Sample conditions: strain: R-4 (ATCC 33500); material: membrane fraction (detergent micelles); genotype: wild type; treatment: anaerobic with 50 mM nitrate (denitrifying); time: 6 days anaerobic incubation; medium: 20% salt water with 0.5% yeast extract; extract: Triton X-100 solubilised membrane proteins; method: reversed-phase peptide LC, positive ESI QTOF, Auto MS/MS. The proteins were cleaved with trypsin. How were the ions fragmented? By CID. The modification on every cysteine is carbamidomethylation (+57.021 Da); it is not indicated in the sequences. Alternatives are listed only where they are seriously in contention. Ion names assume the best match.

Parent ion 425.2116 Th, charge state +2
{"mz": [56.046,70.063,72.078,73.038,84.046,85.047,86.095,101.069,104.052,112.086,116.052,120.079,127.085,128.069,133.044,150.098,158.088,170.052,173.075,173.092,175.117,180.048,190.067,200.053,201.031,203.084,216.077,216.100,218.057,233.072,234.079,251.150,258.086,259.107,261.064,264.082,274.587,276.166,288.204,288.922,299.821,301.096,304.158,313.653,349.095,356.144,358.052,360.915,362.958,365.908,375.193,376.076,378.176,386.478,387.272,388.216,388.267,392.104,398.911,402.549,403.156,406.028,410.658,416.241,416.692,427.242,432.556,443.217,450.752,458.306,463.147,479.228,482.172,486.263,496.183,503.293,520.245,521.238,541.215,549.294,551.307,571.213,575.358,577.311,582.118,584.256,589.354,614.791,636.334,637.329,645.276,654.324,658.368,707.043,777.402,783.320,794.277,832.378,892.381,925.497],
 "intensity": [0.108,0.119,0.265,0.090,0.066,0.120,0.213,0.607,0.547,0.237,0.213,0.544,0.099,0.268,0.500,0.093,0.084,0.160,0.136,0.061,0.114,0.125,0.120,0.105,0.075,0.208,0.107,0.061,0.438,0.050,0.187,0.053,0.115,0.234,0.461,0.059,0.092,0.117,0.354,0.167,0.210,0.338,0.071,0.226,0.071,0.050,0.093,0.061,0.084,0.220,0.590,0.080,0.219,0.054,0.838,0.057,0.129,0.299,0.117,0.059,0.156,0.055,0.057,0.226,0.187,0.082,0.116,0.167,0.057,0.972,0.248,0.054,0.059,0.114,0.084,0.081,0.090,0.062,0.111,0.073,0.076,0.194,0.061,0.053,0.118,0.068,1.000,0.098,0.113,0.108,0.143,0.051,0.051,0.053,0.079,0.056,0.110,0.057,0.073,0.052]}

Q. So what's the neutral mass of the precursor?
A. 848.409 Da = 2 × (m/z − 1.00728).

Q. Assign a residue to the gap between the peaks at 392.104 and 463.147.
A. Subtraction gives 71.043, which matches the residue mass of alanine (A) (71.037).

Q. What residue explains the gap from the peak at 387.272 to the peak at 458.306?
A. Difference 71.034, in line with alanine (A) (residue mass 71.037).

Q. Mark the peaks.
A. immonium L/I 86.095; immonium M 104.052; immonium R-NH3 112.086; immonium C(cam) 133.044; y1 175.117; a2 233.072; b2 261.064; y2 288.204; y6²⁺ 375.193; y3 387.272; b3 392.104; prec-NH3²⁺ 416.692; y4 458.306; b4 463.147; y5 589.354

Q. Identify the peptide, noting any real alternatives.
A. [Carbamyl]-GCMAVIR
ID confidence: high